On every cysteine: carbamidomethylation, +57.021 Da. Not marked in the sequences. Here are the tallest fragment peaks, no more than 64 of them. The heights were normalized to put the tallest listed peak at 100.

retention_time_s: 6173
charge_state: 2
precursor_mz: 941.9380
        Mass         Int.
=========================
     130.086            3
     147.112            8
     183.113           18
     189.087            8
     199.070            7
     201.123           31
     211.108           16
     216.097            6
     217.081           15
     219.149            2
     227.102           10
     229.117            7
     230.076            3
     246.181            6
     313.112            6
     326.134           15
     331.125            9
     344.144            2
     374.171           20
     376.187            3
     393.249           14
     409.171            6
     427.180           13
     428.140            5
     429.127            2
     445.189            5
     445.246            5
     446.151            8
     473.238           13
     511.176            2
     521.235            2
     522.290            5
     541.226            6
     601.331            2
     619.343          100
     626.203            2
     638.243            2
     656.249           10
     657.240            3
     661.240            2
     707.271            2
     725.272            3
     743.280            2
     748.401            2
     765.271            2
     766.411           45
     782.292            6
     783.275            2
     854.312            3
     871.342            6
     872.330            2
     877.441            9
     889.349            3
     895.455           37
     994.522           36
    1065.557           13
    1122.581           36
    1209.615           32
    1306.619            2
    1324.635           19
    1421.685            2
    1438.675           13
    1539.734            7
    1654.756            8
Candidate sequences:
1) EVDTNDSGAVEFPEFVK (almost certain)
Calculated monoisotopic mass: 1881.8632 Da | Intensity explained: 90% | Backbone bonds with an ion: 15 of 16 | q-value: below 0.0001 | Protein match: EF-hand domain-containing protein (CHLRE_03g178350v5, A0A2K3DXK0) | Residues: 62-78 | Taxon: Chlamydomonas reinhardtii | Neutral mass: 1881.861 Da | Stretches of unproven order: E1-V2
Peak assignments:
y(5) 619.343
y(6) 766.411
y(7) 895.455
y(10) 1122.581
y(8) 994.522
y(11) 1209.615
a(2) 201.123
internal EFP 374.171
y(12) 1324.635
b(2)-H2O 211.108
b(3)-H2O 326.134
internal DT 217.081
y(3) 393.249
y(9) 1065.557
b(4)-H2O 427.180
internal VEFP 473.238
y(13) 1438.675
b(6)-H2O 656.249
internal PE 227.102
internal DTN 331.125
y(7)-H2O 877.441
y(1) 147.112
internal DTND 446.151
internal DT-CO 189.087
y(15) 1654.756
y(14) 1539.734
internal DT-H2O 199.070
b(2) 229.117
internal TN 216.097
internal DTN-H2O 313.112
y(2) 246.181
b(5)-H2O 541.226
b(9)-H2O 871.342
y(4) 522.290
b(4) 445.189
y(1)-NH3 130.086
internal VEF 376.187
b(6)-NH3 657.240
internal ND 230.076
b(9) 889.349
b(3) 344.144
y(5)-H2O 601.331
b(9)-NH3 872.330
internal FPEF 521.235
y(6)-H2O 748.401
y(12)-H2O 1306.619
b(7)-H2O 743.280

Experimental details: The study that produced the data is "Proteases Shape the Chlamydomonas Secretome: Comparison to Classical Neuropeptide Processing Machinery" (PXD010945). Origin (species): Chlamydomonas reinhardtii. Sample details: material: soluble secretome of mating gametes; extract: SDS-PAGE gel slice, tryptic digest. Digest: trypsin. MS/MS acquired on Orbitrap Fusion.